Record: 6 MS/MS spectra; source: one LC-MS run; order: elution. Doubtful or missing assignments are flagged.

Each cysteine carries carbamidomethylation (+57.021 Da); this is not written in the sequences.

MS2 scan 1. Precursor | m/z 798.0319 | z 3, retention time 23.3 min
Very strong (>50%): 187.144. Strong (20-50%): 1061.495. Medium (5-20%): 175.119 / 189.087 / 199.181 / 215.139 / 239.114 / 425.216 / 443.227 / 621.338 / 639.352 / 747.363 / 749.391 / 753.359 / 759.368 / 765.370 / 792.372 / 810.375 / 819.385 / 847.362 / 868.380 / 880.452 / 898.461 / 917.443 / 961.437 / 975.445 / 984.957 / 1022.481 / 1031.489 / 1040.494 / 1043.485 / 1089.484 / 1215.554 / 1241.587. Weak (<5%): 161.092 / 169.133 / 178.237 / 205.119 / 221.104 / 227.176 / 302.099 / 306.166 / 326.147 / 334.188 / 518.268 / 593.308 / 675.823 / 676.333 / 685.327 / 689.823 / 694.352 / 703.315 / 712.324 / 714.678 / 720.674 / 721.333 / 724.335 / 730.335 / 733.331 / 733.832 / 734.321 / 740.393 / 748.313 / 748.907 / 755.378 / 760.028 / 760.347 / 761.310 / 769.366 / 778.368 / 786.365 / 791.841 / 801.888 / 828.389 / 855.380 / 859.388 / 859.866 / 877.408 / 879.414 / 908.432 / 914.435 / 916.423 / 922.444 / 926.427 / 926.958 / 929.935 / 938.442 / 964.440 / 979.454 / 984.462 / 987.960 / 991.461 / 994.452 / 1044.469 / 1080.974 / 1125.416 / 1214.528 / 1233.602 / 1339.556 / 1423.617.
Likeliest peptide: TISSSSERGSS(+79.97)PTHSATPVHTSV, uncertain; else TISSSSERGS(+79.97)SPTHSATPVHTSV, outside chance; else TISS(+79.97)SSERGSSPTHSATPVHTSV, outside chance; else TIS(+79.97)SSSERGSSPTHSATPVHTSV, outside chance
Fragment matches, assuming the first: int(TS-CO) (161.092); a2 (187.144); int(TS) (189.087); y2 (205.119); b2 (215.139); int(TH-H2O) (221.104); int(TH) (239.114); y3 (306.166); int(THS) (326.147); int(PVH) (334.188); y4-H2O (425.216); y4 (443.227); y10^2 (518.268); y6-H2O (621.338); y6 (639.352); y7 (740.393); prec-H3PO4^3 (765.370); y16-H3PO4^2 (801.888); b17-H3PO4^2 (828.389); b17-H2O^2 (868.380); y9-H2O (880.452); y9 (898.461); b19-H3PO4^2 (926.427); b19^2 (975.445); y21-H3PO4^2 (1040.494); b11-H3PO4 (1061.495); y21-NH3^2 (1080.974); y21^2 (1089.484); y12 (1233.602); b13-H2O (1339.556)

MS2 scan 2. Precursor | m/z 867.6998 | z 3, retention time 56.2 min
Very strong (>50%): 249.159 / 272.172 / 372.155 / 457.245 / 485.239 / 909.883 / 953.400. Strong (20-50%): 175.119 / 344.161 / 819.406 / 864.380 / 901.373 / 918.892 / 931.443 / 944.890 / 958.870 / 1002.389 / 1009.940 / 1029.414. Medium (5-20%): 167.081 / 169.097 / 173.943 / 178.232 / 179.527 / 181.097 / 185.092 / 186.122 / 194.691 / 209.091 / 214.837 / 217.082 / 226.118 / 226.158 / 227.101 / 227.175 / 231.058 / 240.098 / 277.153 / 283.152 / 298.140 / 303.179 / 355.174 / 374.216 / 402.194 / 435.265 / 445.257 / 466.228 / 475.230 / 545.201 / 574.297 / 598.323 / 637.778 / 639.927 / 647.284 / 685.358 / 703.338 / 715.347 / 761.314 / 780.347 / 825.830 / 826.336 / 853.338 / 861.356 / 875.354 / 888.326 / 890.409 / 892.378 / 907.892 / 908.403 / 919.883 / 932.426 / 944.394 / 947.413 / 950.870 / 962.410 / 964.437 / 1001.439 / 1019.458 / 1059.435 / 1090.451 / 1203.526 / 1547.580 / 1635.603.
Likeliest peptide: (-17.03)-QPYLLSPAESCPMDHHRCS(+79.97)PR, probable
Modifications: cyclisation to pyroglutamate on the N-terminus and phosphorylation on S19; Bond coverage: 8 of 20; Species: Mus musculus; Residues whose order the peaks leave open: Q1-P2, P7-D14, H15-S19
Fragment matches: int(SP-H2O) (167.081); int(PA) (169.097); y1 (175.119); a2 (181.097); int(SP) (185.092); b2 (209.091); int(ES) (217.082); int(LL) (227.175); int(YL-CO) (249.159); y2 (272.172); int(YL) (277.153); int(PAE) (298.140); a3 (344.161); b3 (372.155); a4 (457.245); y7-H3PO4^2 (466.228); b4 (485.239); int(PAESC) (545.201); b5 (598.323); b6 (685.358); y12-H3PO4^2 (761.314); y13-H3PO4^2 (825.830); y13-H3PO4^2 isotope (826.336); y14-H3PO4^2 (861.356); y15-H3PO4^2 (909.883); y7-H3PO4 (931.443); y16-H3PO4^2 (953.400); y15^2 (958.870); y16^2 (1002.389); y17-H3PO4^2 (1009.940); y7 (1029.414)

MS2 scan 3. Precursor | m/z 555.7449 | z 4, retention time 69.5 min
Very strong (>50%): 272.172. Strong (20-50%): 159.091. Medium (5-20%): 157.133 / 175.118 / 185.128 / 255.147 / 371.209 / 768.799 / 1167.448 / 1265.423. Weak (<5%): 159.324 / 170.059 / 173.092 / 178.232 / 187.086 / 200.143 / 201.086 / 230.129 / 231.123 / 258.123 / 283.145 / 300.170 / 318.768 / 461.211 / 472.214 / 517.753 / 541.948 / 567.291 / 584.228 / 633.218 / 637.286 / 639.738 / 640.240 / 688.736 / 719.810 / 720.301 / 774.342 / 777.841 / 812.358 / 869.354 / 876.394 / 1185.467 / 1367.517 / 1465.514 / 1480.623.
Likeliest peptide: LAWLAEPDAHS(+79.97)HFDYDPR, probable
Modifications: phosphorylation on S11; Bond coverage: 6 of 17; Species: Mus musculus; Residues whose order the peaks leave open: L1-A2, L4-E6, P7-H12, F13-D16
Fragment matches: a2 (157.133); W immonium (159.091); int(AE-CO) (173.092); y1 (175.118); b2 (185.128); int(AE) (201.086); int(AW-CO) (230.129); y2-NH3 (255.147); int(AW) (258.123); y2 (272.172); int(WL) (300.170); b3 (371.209); y12-H3PO4^2 (719.810); y12^2 (768.799); y6 (812.358); y15-H3PO4^2 (876.394)

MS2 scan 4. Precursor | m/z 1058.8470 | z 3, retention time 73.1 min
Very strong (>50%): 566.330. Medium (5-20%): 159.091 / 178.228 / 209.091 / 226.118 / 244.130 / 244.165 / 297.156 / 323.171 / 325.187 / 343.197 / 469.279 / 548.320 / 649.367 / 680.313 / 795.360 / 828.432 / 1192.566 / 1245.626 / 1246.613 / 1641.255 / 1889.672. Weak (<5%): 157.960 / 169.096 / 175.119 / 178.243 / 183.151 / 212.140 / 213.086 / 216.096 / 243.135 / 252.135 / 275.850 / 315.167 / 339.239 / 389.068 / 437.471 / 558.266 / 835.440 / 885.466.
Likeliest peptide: DKVATLAEGKEWSLESSPAQNWT(+79.97)PPQPK, probable
Modifications: phosphorylation on T23; Bond coverage: 6 of 27; Species: Mus musculus; Residues whose order the peaks leave open: D1-K2, A4-G9, K10-T23, P25-Q26, P27-K28
Fragment matches: W immonium (159.091); int(PA) (169.096); b2-H2O (226.118); int(LE) (243.135); b2 (244.130); y2 (244.165); int(PAQ) (297.156); int(EGK) (315.167); int(PPQ) (323.171); b3-H2O (325.187); b3 (343.197); y4 (469.279); y5 (566.330); y6-H3PO4 (649.367); y7-H3PO4 (835.440); b9 (885.466); y11-H3PO4 (1245.626)

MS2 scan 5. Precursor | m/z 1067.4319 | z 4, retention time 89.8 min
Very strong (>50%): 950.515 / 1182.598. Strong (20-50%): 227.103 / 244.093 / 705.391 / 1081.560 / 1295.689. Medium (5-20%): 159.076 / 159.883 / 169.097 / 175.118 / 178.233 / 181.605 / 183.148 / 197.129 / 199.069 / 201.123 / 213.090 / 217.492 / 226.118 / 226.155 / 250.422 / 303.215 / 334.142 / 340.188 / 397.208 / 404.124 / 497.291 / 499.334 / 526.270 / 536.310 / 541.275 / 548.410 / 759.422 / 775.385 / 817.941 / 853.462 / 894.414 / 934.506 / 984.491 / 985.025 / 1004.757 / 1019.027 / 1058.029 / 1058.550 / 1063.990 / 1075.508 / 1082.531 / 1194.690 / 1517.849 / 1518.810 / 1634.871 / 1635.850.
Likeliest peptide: DQCCS(+79.97)GKGDMSDEDDENEFFDAPEIITMPENLGHKR, uncertain; else DQCCSGKGDMS(+79.97)DEDDENEFFDAPEIITMPENLGHKR, uncertain
Species: Mus musculus
Fragment matches, assuming the first: int(AP) (169.097); y1 (175.118); int(PE) (227.103); b2 (244.093); y2 (303.215); int(FDA) (334.142); int(PEI) (340.188); b3 (404.124); y4 (497.291); y9^2 (541.275); y14^2 (817.941); y7 (853.462); y8 (950.515); y17^2 (984.491); y18^2 (1058.029); y9 (1081.560); y10 (1182.598); y11 (1295.689); y14 (1634.871)

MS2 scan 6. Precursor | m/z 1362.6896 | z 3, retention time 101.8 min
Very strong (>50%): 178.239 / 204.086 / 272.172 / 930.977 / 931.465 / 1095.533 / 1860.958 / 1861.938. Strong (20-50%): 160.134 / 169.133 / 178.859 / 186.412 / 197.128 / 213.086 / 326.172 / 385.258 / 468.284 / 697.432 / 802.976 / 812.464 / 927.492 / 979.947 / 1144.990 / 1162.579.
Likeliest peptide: SAPVLIHTSKPFLPDIVLTPLS(+79.97)DELS(+79.97)DIDDAQILPR, outside chance; else SAPVLIHTSKPFLPDIVLT(+79.97)PLSDELS(+79.97)DIDDAQILPR, outside chance; else SAPVLIHTS(+79.97)KPFLPDIVLT(+79.97)PLSDELSDIDDAQILPR, outside chance; else SAPVLIHTS(+79.97)KPFLPDIVLTPLSDELS(+79.97)DIDDAQILPR, outside chance
Fragment matches, assuming the first: y2 (272.172); int(LPD) (326.172); y3 (385.258); b5 (468.284); y6 (697.432); y7 (812.464); y8 (927.492); y17-H3PO4^2 (979.947)

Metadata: Species sampled: Mus musculus. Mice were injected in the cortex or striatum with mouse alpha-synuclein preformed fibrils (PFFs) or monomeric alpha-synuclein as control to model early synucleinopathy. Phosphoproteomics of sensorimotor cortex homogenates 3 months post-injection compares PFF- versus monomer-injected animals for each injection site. Experimental condition: strain: C57; material: sensorimotor cortex homogenate; treatment: alpha-synuclein preformed fibrils; time: 3 months post-injection; extract: phosphopeptide enrichment (PolyMAC). The digest was prepared with trypsin. The mass spectrometer used was Orbitrap Fusion Lumos, with HCD as the fragmentation method.